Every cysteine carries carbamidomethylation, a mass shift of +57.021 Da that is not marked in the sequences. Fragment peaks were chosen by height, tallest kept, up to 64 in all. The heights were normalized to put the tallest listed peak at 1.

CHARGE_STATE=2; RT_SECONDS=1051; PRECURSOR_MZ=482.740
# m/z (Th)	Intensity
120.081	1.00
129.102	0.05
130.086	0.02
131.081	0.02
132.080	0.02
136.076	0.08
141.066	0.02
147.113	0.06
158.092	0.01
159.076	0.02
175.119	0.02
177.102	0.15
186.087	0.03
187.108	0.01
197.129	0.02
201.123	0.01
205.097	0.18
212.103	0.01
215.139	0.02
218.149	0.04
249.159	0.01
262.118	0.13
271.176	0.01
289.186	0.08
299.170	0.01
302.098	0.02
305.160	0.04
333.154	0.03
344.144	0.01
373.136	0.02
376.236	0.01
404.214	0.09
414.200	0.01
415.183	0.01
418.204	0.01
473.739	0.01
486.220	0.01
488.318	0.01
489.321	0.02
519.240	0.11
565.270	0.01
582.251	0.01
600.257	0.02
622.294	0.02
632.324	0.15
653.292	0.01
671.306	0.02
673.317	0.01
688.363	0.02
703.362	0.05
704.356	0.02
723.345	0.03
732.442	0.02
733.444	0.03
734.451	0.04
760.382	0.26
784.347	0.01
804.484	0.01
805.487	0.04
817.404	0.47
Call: FGGALDDAAK
Estimated confidence: firm, 99%
Competing matches: none in contention
Mods: none | Molecular formula: C42H65N11O15 | Matched intensity: 82% | Residues the ladder does not order: none
Ion assignments:
m/z 147.113: y1
m/z 218.149: y2
m/z 289.186: y3
m/z 404.214: y4
m/z 519.240: y5
m/z 632.324: y6
m/z 703.362: y7
m/z 760.382: y8
m/z 817.404: y9
m/z 205.097: b2
m/z 262.118: b3
m/z 333.154: b4
m/z 129.102: y1-H2O
m/z 130.086: y1-NH3
m/z 201.123: y2-NH3
m/z 271.176: y3-H2O
m/z 177.102: a2
m/z 305.160: a4
m/z 473.739: p-H2O 2+
m/z 186.087: int(GGA)
m/z 299.170: int(GGAL)
m/z 302.098: int(DDA)
m/z 344.144: int(LDD)
m/z 373.136: int(DDAA)
m/z 415.183: int(ALDD)
m/z 120.081: imm F

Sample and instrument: The peptides come from proteins digested with trypsin. Fragmentation: HCD.